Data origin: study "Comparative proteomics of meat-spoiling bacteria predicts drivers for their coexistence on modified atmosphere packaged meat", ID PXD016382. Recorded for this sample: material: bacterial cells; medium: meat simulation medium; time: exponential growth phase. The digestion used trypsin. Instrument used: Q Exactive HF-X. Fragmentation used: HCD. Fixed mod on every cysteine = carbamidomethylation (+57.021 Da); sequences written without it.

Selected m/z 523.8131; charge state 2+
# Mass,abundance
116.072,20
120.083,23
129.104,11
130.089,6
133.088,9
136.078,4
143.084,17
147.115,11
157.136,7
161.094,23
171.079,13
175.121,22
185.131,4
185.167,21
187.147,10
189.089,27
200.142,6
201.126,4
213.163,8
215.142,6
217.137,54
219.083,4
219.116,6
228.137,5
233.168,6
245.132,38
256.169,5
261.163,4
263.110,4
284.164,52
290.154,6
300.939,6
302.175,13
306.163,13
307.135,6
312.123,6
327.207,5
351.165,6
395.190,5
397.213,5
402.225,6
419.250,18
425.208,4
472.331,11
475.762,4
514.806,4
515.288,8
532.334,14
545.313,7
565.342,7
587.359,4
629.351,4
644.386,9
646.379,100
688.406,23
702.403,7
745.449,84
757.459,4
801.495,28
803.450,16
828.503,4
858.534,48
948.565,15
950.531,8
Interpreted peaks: y1 = 175.12, y2 = 306.16, y3 = 419.25, y4 = 532.33, y5 = 646.38, y6 = 745.45, y7 = 858.53, b2 = 189.09, b3 = 302.18, b5 = 515.29, y3-NH3 = 402.23, y5-NH3 = 629.35, b2-H2O = 171.08, b3-H2O = 284.16, a2 = 161.09, precursor-H2O++ = 514.81, internal LV-CO = 185.17, internal TL-CO = 187.15, internal NL-CO = 200.14, internal LV = 213.16, internal TL = 215.14, internal NL = 228.14, internal LVN = 327.21
Peptide call: STLVNLLMR
Probability: 99%
Modified residues: none | Calculated monoisotopic mass: 1045.5954 Da | Precursor error: +15.5 ppm | Explained intensity: 54%
Probably co-isolated: PFITDILAR/2 at m/z 523.31, with b2 = 245.13, y4 = 472.33, y5 = 587.36, y6 = 688.41, y7 = 801.50, y8 = 948.57